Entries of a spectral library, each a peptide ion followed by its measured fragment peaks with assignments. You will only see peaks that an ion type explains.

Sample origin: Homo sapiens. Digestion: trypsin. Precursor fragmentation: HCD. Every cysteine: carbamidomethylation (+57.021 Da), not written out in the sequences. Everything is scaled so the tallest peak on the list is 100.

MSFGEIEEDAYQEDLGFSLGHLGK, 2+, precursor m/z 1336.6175
187.071 / 5.8 int(GE)
204.134 / 13.4 y2
219.080 / 5.9 b2
235.108 / 5.4 int(SF)
243.134 / 10.0 int(EI)
251.150 / 5.5 int(HL)
292.129 / 6.4 int(YQ)
300.155 / 9.6 int(GEI)
308.172 / 7.3 int(LGH)
317.218 / 32.4 y3
334.139 / 22.4 int(FGE)
348.138 / 16.0 b3-H2O
372.176 / 6.3 int(EIE)
403.161 / 18.8 int(YQE-H2O)
421.172 / 19.9 int(YQE)
423.170 / 9.7 b4
429.197 / 5.2 int(GEIE)
447.224 / 9.6 int(FGEI)
454.278 / 24.6 y4
511.299 / 64.7 y5
524.218 / 11.6 a5
534.202 / 22.2 b5-H2O
552.212 / 48.0 b5
624.383 / 30.3 y6
637.301 / 18.4 a6
647.286 / 18.2 b6-H2O
665.296 / 28.7 b6
711.414 / 76.6 y7
776.330 / 9.7 b7-H2O
794.341 / 20.3 b7
858.484 / 27.0 y8
897.495 / 5.8 y9-H2O
905.372 / 8.0 b8-H2O
915.505 / 100.0 y9
923.383 / 15.5 b8
1004.474 / 7.1 y18^2
1020.398 / 8.5 b9-H2O
1028.590 / 80.0 y10
1038.410 / 30.3 b9
1061.011 / 15.6 y19^2
1091.436 / 14.9 b10-H2O
1109.447 / 25.0 b10
1143.617 / 55.6 y11
1154.043 / 15.6 y21^2
1219.073 / 5.6 y22-NH3^2
1227.584 / 18.8 y22^2
1254.502 / 7.3 b11-H2O
1254.648 / 10.5 y12-H2O
1271.094 / 6.7 y23^2
1272.511 / 14.5 b11
1272.660 / 60.3 y12
1327.609 / 26.6 prec-H2O^2
1382.709 / 10.7 y13-H2O
1383.696 / 34.2 y13-NH3
1400.568 / 7.1 b12
1400.718 / 57.7 y13
1545.775 / 5.8 y14-H2O
1546.757 / 7.2 y14-NH3
1563.783 / 72.7 y14
1617.805 / 4.9 y15-NH3
1634.818 / 60.2 y15
1644.637 / 10.0 b14
1731.840 / 5.2 y16-H2O
1732.826 / 6.8 y16-NH3
1749.845 / 52.3 y16
1860.878 / 10.1 y17-H2O
1878.889 / 40.7 y17
1989.922 / 13.6 y18-H2O
2007.933 / 53.7 y18
2121.016 / 18.1 y19
Estimated confidence: 0.99

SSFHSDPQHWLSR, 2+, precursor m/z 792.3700
101.071 / 3.1 Q immonium
110.072 / 52.3 H immonium
120.081 / 15.0 F immonium
147.076 / 2.2 a2
175.119 / 8.7 y1
201.122 / 1.6 int(LS)
225.099 / 7.2 int(HS)
262.152 / 9.4 y2
304.128 / 3.5 b3-H2O
322.113 / 1.8 int(HSD-H2O)
340.125 / 13.9 int(HSD)
372.164 / 1.5 int(SFH)
375.236 / 8.7 y3
431.204 / 18.2 a4
459.198 / 19.8 b4
546.235 / 7.6 b5
561.313 / 12.9 y4
622.796 / 2.1 y10-H2O^2
623.289 / 1.6 y10-NH3^2
631.807 / 19.7 y10^2
643.247 / 7.6 b6-H2O
661.259 / 39.2 b6
698.375 / 9.5 y5
705.339 / 8.2 y11^2
748.846 / 1.8 y12^2
783.370 / 18.7 prec-H2O^2
826.422 / 2.0 y6
906.449 / 5.2 y7-NH3
923.487 / 100.0 y7
1020.497 / 1.6 y8-H2O
1023.415 / 4.2 b9
1038.517 / 16.8 y8
1125.547 / 41.0 y9
1209.492 / 3.7 b10
1262.588 / 7.5 y10
1409.628 / 1.5 b12
Estimated confidence: 0.99

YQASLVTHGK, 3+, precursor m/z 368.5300
110.072 / 8.8 H immonium
129.103 / 8.0 y1-H2O
130.086 / 2.2 y1-NH3
131.082 / 5.5 int(AS-CO)
136.076 / 100.0 Y immonium
147.113 / 3.4 y1
159.077 / 5.2 int(AS)
167.093 / 2.2 int(HG-CO)
171.100 / 2.0 y3^2
172.108 / 2.9 int(QA-CO)
173.129 / 13.5 int(SL-CO)
186.124 / 2.3 y2-H2O
195.088 / 9.6 int(HG)
200.103 / 2.4 int(QA)
201.123 / 7.3 int(SL)
204.135 / 13.0 y2
211.119 / 1.4 int(TH-CO)
221.624 / 2.2 y4^2
239.114 / 15.9 int(TH)
254.150 / 6.5 int(ASL-H2O)
271.158 / 1.7 y5^2
272.160 / 2.0 int(ASL)
275.103 / 5.6 b2-NH3
292.129 / 13.0 b2
296.136 / 3.0 int(THG)
320.172 / 2.3 int(VTH-H2O)
323.183 / 3.5 y3-H2O
327.701 / 3.7 y6^2
338.182 / 4.3 int(VTH)
341.193 / 20.8 y3
363.167 / 4.8 b3
371.217 / 6.8 y7^2
395.204 / 1.9 int(VTHG)
406.738 / 2.4 y8^2
424.231 / 2.9 y4-H2O
432.187 / 2.8 b4-H2O
433.177 / 1.8 b4-NH3
442.241 / 41.6 y4
450.198 / 2.0 b4
461.759 / 7.8 y9-H2O^2
462.255 / 8.0 y9-NH3^2
523.299 / 4.2 y5-H2O
541.310 / 37.9 y5
545.274 / 1.6 b5-H2O
654.394 / 14.0 y6
723.417 / 1.8 y7-H2O
741.426 / 9.1 y7
Estimated confidence: 0.90

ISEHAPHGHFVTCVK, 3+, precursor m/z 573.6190
110.072 / 51.7 H immonium
120.081 / 32.5 F immonium
129.103 / 100.0 y1-H2O
130.087 / 32.2 y1-NH3
133.043 / 5.7 C(cam) immonium
147.113 / 39.2 y1
173.129 / 18.1 a2
183.114 / 5.5 b2-H2O
201.124 / 17.2 b2
246.182 / 5.9 y2
354.142 / 15.3 int(SEH)
425.179 / 19.7 int(SEHA)
463.900 / 4.5 y12^3
474.243 / 5.5 y8^2
483.732 / 4.7 b9^2
484.236 / 4.9 b9^2 M+1
507.259 / 7.8 y4
535.927 / 19.7 y14^3
536.260 / 21.7 y14^3 M+1
538.264 / 9.0 b5
591.298 / 6.9 y10^2
606.331 / 18.2 y5
626.816 / 17.6 y11^2
648.323 / 5.1 b12-H2O^2
695.347 / 7.5 y12^2
753.397 / 16.5 y6
803.383 / 14.8 y14^2
947.486 / 5.9 y8
1181.595 / 17.7 y10
Estimated confidence: 0.99

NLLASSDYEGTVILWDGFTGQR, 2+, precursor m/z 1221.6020
120.081 / 4.6 F immonium
136.076 / 6.4 Y immonium
159.092 / 2.1 W immonium
175.119 / 15.7 y1
185.129 / 4.7 int(LA)
200.140 / 59.6 a2
227.176 / 3.7 int(LL)
228.135 / 72.0 b2
272.160 / 4.1 int(LAS)
293.113 / 2.1 int(YE)
303.177 / 1.9 y2
313.224 / 10.9 a3
323.208 / 6.5 b3-H2O
324.193 / 7.4 b3-NH3
341.219 / 72.0 b3
360.200 / 16.6 y3
361.136 / 4.9 int(ASSD)
395.229 / 3.8 b4-NH3
412.256 / 22.7 b4
444.219 / 2.1 y4-NH3
461.248 / 17.0 y4
482.263 / 3.8 b5-NH3
499.288 / 7.8 b5
608.315 / 4.8 y5
665.337 / 100.0 y6
683.337 / 5.2 b7-H2O
701.348 / 7.9 b7
780.365 / 56.9 y7
847.391 / 4.6 b8-NH3
864.410 / 5.0 b8
949.424 / 4.3 y8-NH3
966.444 / 69.6 y8
976.431 / 4.1 b9-NH3
993.452 / 6.9 b9
1079.529 / 80.2 y9
1133.508 / 4.8 b11-H2O
1134.512 / 5.1 b11-H2O M+1
1151.522 / 4.8 b11
1192.613 / 55.4 y10
1232.581 / 6.2 b12-H2O
1250.589 / 3.8 b12
1291.682 / 24.3 y11
1392.734 / 10.4 y12
1431.742 / 3.6 y13-H2O
1449.751 / 45.5 y13
1450.755 / 50.0 y13 M+1
1560.792 / 3.1 y14-H2O
1561.778 / 4.0 y14-NH3
1578.789 / 19.4 y14
1579.800 / 24.3 y14 M+1
1741.855 / 13.1 y15
1742.863 / 16.3 y15 M+1
1856.883 / 8.4 y16
1943.927 / 9.9 y17
2030.958 / 11.9 y18
2031.959 / 19.4 y18 M+1
2101.996 / 8.9 y19
Estimated confidence: 0.99